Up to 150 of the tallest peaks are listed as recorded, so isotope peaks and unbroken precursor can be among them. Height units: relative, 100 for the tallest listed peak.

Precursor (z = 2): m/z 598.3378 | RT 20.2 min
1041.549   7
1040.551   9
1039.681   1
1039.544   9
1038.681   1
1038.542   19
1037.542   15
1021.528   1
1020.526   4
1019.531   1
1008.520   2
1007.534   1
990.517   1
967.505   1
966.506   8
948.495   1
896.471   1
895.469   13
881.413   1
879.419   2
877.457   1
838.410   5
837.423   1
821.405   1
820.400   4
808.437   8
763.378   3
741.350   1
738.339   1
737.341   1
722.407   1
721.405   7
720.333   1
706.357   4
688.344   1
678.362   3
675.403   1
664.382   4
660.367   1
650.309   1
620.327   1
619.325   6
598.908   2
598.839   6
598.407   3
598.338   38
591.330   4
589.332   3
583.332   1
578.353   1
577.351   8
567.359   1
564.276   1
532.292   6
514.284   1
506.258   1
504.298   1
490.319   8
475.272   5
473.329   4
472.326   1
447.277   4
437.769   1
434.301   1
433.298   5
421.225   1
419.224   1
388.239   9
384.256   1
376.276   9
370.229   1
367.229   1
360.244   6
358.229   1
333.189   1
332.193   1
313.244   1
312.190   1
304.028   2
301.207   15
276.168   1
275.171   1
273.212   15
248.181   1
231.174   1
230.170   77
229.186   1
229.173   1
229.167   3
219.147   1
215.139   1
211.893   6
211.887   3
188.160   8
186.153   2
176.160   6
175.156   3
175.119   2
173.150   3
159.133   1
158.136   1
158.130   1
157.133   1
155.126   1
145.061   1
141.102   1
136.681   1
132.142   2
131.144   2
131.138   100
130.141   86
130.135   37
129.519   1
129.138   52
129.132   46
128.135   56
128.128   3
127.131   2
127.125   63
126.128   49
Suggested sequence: [+229.1629]-ASSGSSGGK[+229.1629]
Estimated confidence: 99%
Modifications: a TMT 6/10/11-plex tag on the N-terminus and a TMT 6/10/11-plex tag on K9 | Calculated monoisotopic mass: 1194.6610 Da | Share of listed intensity explained: 83% | Backbone bonds with an ion: 8 of 8 | Observed mass: 1194.661 Da | Cleavage: one end was not made by the enzyme | Stretches of unproven order: none
Marked peaks: reporter = 131.138 | reporter = 130.141 | whole tag = 230.170 | reporter = 127.125 | reporter = 128.135 | reporter = 129.138 | reporter = 126.128 | reporter = 129.132 | precursor^2 = 598.338 | reporter = 130.135 | b1 = 301.207 | a1 = 273.212 | y8 = 895.469 | b2 = 388.239 | y1 = 376.276 | y3 = 490.319 | y7 = 808.437 | y4 = 577.351 | y6 = 721.405 | a2 = 360.244 | precursor^2 13C = 598.839 | b5 = 619.325 | b4 = 532.292 | y2 = 433.298 | b3 = 475.272 | a5 = 591.330 | b6 = 706.357 | a3 = 447.277 | y5 = 664.382 | b8 = 820.400 | a6 = 678.362 | precursor-H2O^2 = 589.332 | b7 = 763.378 | reporter = 128.128 | reporter = 131.144 | reporter 13C = 132.142 | reporter = 127.131 | y8 13C = 896.471 | b5 13C = 620.327 | y8-H2O = 877.457 | b6-H2O = 688.344 | a4 = 504.298 | y4 13C = 578.353 | whole tag 13C = 231.174 | b2-H2O = 370.229 | b8 13C = 821.405 | y6 13C = 722.407 | internal SG = 145.061 | b4-H2O = 514.284 | y2 13C = 434.301

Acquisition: Sample source (organism): Mus musculus. Sample conditions: material: liver. Protease: trypsin. The instrument used was Q Exactive HF.